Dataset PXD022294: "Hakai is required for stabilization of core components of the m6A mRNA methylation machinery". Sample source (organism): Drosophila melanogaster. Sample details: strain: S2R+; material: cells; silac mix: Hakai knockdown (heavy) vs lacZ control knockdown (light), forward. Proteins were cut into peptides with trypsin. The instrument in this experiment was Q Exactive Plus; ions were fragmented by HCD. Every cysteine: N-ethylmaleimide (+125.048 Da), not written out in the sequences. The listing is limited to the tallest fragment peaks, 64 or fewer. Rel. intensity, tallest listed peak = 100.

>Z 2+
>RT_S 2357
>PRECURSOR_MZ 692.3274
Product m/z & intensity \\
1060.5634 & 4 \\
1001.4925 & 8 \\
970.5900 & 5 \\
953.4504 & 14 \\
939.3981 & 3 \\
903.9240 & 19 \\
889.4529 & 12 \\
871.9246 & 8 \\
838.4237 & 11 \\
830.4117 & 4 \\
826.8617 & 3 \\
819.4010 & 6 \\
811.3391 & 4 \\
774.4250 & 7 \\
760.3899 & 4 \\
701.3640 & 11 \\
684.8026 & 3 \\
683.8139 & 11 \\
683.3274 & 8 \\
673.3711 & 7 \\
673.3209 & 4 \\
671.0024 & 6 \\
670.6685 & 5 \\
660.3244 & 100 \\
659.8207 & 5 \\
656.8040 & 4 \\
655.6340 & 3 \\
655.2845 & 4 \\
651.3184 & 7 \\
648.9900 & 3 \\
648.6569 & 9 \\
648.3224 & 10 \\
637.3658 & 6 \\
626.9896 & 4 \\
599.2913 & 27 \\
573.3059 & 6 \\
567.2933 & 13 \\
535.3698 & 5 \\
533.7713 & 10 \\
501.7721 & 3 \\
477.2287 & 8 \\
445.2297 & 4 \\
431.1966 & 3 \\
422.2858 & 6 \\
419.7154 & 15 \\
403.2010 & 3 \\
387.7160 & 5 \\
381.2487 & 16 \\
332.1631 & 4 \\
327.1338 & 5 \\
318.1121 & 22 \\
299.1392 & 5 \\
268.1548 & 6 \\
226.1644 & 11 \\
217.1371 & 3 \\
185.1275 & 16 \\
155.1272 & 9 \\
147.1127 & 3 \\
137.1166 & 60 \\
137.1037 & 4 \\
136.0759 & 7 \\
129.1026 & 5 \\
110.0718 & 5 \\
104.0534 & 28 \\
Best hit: ADMIDHQQLM[+15.9949]R[+10.0083]
Match probability: 99%
Elemental formula: C49[13C]6H92N14[15N]4O19S2 | Error: +6.7 ppm | Explained intensity: 58% | Organism: Drosophila melanogaster
Fragment assignments: y1 185.13, y2 332.16, y4 573.31, y5 701.36, y6 838.42, y6++ 419.72, y7 953.45, y7++ 477.23, y8++ 533.77, y9++ 599.29, y10++ 656.80, b3 318.11, b4 431.20, b7 811.34, b8 939.40, y3-CH4SO 381.25, y5-CH4SO 637.37, y6-CH4SO 774.43, y6-CH4SO++ 387.72, y7-CH4SO 889.45, y7-CH4SO++ 445.23, y8-CH4SO++ 501.77, y9-CH4SO++ 567.29, a4 403.20, p-CH4SO++ 660.32, p-NH3++ 683.81, Imm-M 104.05, Imm-H 110.07